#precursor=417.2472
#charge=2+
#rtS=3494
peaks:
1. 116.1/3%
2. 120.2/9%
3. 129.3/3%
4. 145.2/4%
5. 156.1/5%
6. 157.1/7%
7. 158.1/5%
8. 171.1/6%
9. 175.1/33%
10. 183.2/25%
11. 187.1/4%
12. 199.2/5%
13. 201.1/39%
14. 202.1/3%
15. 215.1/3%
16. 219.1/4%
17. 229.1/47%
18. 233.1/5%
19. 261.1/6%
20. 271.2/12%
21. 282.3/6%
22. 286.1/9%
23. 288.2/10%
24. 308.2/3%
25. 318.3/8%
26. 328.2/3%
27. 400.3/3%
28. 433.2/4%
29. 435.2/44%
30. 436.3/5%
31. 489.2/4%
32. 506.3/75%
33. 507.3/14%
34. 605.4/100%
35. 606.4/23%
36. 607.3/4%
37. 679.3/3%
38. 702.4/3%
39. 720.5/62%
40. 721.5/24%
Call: IDVAFIR (secure, 99%)
Mods: none | Chemical formula: C39H64N10O10 | Precursor mass error: -1.0 ppm | Matched intensity: 81% | Bonds covered: 6 of 6 | Measured neutral mass: 832.480 Da | Residues the ladder does not order: none
Annotated peaks: 175.1 y1, 288.2 y2, 435.2 y3, 506.3 y4, 605.4 y5, 720.5 y6, 229.1 b2, 328.2 b3, 157.1 y1-H2O, 271.2 y2-NH3, 489.2 y4-NH3, 702.4 y6-H2O, 201.1 a2, 120.2 imm. F, 436.3 y3 iso1, 507.3 y4 iso1, 606.4 y5 iso1, 721.5 y6 iso1

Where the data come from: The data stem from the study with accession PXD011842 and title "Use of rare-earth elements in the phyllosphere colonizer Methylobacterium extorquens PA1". In terms of species, the sample is from Methylorubrum extorquens PA1. Conditions of this sample: strain: PA1; material: bacterial cells. The digestion used trypsin. Precursors were fragmented using HCD; instrument: Orbitrap Fusion. Expect fragment mass errors of up to 0.5 m/z.